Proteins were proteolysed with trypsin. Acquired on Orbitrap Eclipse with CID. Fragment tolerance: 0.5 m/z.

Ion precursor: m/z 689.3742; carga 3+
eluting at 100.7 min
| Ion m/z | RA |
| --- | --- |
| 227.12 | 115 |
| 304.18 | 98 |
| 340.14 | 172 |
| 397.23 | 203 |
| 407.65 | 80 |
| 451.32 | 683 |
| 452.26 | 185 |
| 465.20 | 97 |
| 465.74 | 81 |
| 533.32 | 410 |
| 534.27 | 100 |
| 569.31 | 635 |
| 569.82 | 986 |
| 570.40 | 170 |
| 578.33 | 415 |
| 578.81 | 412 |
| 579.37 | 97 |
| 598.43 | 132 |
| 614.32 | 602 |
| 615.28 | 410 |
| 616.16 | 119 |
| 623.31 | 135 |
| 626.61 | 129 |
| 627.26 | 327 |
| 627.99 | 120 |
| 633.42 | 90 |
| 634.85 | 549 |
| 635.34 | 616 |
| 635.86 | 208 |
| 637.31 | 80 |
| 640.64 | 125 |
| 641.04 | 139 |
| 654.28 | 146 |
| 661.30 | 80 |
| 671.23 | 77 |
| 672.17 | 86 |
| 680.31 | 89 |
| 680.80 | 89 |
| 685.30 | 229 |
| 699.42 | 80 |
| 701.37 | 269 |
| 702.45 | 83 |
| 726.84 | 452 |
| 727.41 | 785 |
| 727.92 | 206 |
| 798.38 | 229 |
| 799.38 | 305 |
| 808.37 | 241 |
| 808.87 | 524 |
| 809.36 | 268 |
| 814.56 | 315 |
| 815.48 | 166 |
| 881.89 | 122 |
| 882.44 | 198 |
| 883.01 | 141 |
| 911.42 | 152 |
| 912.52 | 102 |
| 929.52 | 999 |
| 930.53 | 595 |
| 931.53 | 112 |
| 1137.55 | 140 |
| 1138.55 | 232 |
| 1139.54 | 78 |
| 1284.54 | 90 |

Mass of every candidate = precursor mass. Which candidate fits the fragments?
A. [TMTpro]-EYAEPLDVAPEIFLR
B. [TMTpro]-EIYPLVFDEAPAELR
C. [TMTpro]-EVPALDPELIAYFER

C: [TMTpro]-EVPALDPELIAYFER.

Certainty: near certain
Assigned peaks:
m/z 304.18: y2
m/z 451.32: y3
m/z 614.32: y4
m/z 685.30: y5
m/z 798.38: y6
m/z 1137.55: y9
m/z 569.31: y9 2+
m/z 627.26: y10 2+
m/z 533.32: b2
m/z 701.37: b4
m/z 814.56: b5
m/z 929.52: b6
m/z 578.33: b8 2+
m/z 635.34: b9 2+
m/z 727.41: b11 2+
m/z 808.87: b12 2+
m/z 882.44: b13 2+
m/z 799.38: b12-H2O 2+
m/z 911.42: y7 or b6-H2O
m/z 452.26: y3 iso1
m/z 534.27: b2 iso1
m/z 702.45: b4 iso1
m/z 815.48: b5 iso1
m/z 930.53: b6 iso1